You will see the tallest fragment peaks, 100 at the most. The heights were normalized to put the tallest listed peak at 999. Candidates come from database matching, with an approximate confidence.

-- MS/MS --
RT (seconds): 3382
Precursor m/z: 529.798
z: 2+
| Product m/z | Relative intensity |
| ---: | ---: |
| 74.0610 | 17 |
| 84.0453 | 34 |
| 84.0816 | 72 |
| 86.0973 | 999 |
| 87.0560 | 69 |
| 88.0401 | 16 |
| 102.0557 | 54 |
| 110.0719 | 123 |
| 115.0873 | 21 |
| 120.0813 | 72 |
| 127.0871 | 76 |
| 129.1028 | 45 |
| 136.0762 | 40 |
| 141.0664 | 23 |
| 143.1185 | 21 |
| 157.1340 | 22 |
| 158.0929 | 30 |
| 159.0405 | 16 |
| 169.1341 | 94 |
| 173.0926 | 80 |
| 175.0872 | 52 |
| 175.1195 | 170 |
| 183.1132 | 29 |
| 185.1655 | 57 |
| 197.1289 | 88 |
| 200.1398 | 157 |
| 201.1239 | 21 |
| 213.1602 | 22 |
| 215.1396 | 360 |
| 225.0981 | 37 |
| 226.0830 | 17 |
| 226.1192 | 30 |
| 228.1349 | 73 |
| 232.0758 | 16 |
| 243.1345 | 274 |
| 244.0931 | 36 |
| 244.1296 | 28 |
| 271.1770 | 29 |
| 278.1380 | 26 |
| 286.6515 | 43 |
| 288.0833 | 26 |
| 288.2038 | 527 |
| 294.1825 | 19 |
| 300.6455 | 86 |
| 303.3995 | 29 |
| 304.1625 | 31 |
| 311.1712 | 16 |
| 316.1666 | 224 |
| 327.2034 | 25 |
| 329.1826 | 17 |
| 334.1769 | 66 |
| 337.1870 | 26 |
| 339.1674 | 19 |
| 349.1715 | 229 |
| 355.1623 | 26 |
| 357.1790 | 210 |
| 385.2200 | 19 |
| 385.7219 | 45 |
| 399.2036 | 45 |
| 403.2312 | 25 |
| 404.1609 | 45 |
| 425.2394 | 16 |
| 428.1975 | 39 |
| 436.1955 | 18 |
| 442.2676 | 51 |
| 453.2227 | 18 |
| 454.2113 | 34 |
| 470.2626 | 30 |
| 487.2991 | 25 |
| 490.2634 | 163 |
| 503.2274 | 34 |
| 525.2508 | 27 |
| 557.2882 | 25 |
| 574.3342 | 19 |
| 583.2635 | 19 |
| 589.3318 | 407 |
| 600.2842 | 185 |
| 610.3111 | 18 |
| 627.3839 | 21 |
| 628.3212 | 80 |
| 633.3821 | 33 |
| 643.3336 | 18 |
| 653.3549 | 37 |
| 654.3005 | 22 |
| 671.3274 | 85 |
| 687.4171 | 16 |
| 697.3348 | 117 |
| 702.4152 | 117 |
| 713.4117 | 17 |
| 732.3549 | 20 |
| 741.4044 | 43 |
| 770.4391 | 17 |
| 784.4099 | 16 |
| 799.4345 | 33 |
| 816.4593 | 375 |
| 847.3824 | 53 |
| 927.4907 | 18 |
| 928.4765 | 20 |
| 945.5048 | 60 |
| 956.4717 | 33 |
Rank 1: LENIVSDLR
ID confidence: firm
Next best: none close
Chemical formula: C45H79N13O16
Monoisotopic mass: 1057.5768 Da
Bond coverage: 8 of 8
Ion assignments:
m/z 84.0453: Imm-E-H2O
m/z 86.0973: Imm-L/I
m/z 87.0560: Imm-N
m/z 88.0401: Imm-D
m/z 102.0557: Imm-E
m/z 158.0929: y1-NH3
m/z 175.1195: y1
m/z 185.1655: int IV-CO
m/z 200.1398: int NI-CO
m/z 213.1602: int IV
m/z 215.1396: a2
m/z 226.0830: int EN-H2O
m/z 228.1349: int NI
m/z 243.1345: b2
m/z 244.0931: int EN
m/z 271.1770: y2-NH3
m/z 288.2038: y2
m/z 327.2034: int NIV
m/z 329.1826: a3
m/z 339.1674: b3-H2O
m/z 357.1790: b3
m/z 385.2200: y3-H2O
m/z 403.2312: y3
m/z 442.2676: a4
m/z 470.2626: b4
m/z 490.2634: y4
m/z 589.3318: y5
m/z 702.4152: y6
m/z 799.4345: y7-NH3
m/z 816.4593: y7
m/z 927.4907: y8-H2O
m/z 928.4765: y8-NH3
m/z 945.5048: y8

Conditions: The biological source of the sample is Methanococcus maripaludis. The sample: strain: JJ (DSM 2067); genome: CP026606; material: cells; medium: McSe medium. The peptides come from proteins digested with trypsin. Setup: Q Exactive, HCD.